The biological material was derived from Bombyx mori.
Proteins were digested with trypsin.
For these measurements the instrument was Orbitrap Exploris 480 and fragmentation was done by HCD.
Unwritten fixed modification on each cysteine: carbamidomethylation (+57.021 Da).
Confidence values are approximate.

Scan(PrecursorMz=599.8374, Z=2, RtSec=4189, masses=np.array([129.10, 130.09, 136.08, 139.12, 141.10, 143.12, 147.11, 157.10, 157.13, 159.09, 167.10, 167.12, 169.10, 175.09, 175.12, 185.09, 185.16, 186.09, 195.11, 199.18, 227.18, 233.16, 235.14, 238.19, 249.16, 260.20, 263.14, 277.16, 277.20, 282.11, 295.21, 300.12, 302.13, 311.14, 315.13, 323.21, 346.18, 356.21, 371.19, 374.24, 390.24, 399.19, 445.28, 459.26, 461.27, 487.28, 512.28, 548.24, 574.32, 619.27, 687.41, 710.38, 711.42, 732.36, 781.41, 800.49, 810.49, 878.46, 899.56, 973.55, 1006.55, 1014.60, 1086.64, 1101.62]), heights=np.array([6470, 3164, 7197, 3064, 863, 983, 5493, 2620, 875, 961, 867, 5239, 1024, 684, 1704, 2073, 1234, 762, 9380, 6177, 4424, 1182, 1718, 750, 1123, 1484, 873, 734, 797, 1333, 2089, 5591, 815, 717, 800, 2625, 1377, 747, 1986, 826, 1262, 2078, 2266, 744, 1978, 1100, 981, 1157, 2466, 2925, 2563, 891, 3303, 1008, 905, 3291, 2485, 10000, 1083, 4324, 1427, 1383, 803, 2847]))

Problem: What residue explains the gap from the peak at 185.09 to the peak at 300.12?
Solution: Between the peaks lies a gap of 115.03, matching aspartate (D), for which the residue mass is 115.03.

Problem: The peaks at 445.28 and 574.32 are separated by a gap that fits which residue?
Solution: The match is glutamate (E): gap 129.04, residue mass 129.04.

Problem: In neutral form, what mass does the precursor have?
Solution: Neutral mass = 2 × (m/z − 1.00728) = 1197.660 Da.

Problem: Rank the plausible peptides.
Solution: PSDVLIEGQIK
Confidence: 99%
Other possibilities: none

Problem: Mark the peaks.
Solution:
129.10: y1-H2O
130.09: y1-NH3
147.11: y1
157.10: a2
185.09: b2
260.20: y2
282.11: b3-H2O
300.12: b3
302.13: int SDV
315.13: int EGQ
399.19: b4
445.28: y4
512.28: b5
574.32: y5
687.41: y6
800.49: y7
899.56: y8
1101.62: y10

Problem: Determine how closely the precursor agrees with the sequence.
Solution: Expected m/z 599.8375; deviation -0.2 ppm.

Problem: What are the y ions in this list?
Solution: y1, y2, y4, y5, y6, y7, y8 and y10.

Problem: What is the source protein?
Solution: S-methyl-5'-thioadenosine phosphorylase (733102, Q1HQ82), residues 38 to 48.

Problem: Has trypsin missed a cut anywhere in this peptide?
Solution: None present.